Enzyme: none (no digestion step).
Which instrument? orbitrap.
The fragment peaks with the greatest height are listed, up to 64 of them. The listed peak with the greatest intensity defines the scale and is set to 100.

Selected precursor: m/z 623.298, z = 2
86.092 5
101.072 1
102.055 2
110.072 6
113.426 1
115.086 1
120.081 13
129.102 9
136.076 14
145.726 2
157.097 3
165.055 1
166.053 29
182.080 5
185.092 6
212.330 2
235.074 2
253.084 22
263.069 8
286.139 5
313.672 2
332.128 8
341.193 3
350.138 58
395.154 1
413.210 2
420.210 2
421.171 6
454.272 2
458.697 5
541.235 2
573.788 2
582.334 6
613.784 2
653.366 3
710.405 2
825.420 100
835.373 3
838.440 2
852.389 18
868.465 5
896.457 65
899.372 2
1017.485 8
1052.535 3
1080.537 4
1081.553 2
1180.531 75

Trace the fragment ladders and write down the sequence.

The precursor, m/z 623.298 with charge state 2+, has neutral mass 1244.581 Da.

Starting from water plus a proton (19.018), the y series reads from the C-terminus:
y1 166.053: +147.035 = M(+15.99)
y2 253.084: +87.031 = S
y3 350.138: +97.054 = P
y4 421.171: +71.033 = A
Remaining mass between the last y ion and MH+: 824.42 = an open gap

The b ions, taken from the N-terminus, build up from a proton (1.007):
b2 185.092: +184.085 = a gap that may be P + S (this step gives no order)
b3 341.193: +156.101 = R
b4 454.272: +113.079 = L/I
b5 582.334: +128.062 = Q
b6 653.366: +71.032 = A
b8 825.420: +172.054 = a gap that may be D + G (this step gives no order)
b9 896.457: +71.037 = A
b11 1080.537: +184.080 = a gap that may be P + S (this step gives no order)
Going from the last b ion to the whole peptide (MH+ minus water): 147.04 = M(+15.99)

Combined: <gap 184.085>RLQA<gap 172.054>APSM[+15.9949]. These steps give only the mass of each gap. Read L as L or I.

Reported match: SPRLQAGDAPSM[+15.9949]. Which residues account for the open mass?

184.085 = SP (calculated 184.085)
172.054 = GD (calculated 172.048)
Total: 1244.582 Da calculated, 1244.581 Da from the precursor.

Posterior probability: 99%
Peak annotations:
- 101.072: Imm-Q
- 102.055: y(1)-64
- 157.097: a(2)
- 166.053: y(1)
- 185.092: b(2)
- 235.074: y(2)-18
- 253.084: y(2)
- 286.139: y(3)-64
- 332.128: y(3)-18
- 341.193: b(3)
- 350.138: y(3)
- 413.210: b(8)^2
- 421.171: y(4)
- 454.272: b(4)
- 582.334: b(5)
- 653.366: b(6)
- 825.420: b(8)
- 868.465: a(9)
- 896.457: b(9)
- 1080.537: b(11)